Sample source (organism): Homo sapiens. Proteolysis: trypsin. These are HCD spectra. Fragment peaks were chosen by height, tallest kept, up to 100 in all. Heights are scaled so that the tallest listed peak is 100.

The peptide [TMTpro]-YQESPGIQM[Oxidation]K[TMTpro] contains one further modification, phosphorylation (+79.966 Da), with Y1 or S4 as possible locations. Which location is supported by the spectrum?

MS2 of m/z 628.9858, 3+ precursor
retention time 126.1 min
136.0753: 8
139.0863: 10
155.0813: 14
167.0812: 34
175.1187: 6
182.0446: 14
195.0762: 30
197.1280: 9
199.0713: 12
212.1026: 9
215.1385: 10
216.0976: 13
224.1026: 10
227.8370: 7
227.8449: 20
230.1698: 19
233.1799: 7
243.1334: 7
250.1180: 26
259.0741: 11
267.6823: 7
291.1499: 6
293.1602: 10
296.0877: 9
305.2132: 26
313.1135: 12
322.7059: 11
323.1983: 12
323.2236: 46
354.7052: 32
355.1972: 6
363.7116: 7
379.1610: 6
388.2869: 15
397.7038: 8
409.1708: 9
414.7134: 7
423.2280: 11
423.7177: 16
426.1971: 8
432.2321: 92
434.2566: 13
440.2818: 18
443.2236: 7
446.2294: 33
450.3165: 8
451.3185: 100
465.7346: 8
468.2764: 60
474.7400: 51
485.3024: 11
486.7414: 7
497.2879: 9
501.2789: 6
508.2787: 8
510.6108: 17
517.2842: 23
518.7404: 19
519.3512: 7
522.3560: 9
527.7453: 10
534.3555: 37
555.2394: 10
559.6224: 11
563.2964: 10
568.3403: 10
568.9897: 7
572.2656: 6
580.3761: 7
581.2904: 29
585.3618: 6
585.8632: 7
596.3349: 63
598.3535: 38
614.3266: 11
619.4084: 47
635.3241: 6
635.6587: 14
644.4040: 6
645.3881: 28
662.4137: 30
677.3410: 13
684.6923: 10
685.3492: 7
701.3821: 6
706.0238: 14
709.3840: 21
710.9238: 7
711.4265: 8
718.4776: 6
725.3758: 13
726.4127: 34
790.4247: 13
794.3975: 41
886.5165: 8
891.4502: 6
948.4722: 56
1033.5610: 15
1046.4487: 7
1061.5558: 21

b_1 at 468.2764 and b_3 at 725.3758 can be explained by S4 but not by Y1. The modified site is S4, giving [TMTpro]-YQES[Phospho]PGIQM[Oxidation]K[TMTpro].

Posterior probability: 99%
Annotated peaks:
- Y immonium, 136.0753
- whole tag, 305.2132
- y_3-NH3 2+, 355.1972
- y_3 2+, 363.7116
- a_1, 440.2818
- y_1, 451.3185
- b_1, 468.2764
- y_6 2+, 497.2879
- y_2-CH4SO, 534.3555
- a_2, 568.3403
- b_2, 596.3349
- y_2, 598.3535
- y_3-CH4SO, 662.4137
- y_3-NH3, 709.3840
- b_3, 725.3758
- y_3, 726.4127
- b_4-H3PO4, 794.3975
- b_5-H3PO4, 891.4502
- b_6-H3PO4, 948.4722
- b_6, 1046.4487
- b_7-H3PO4, 1061.5558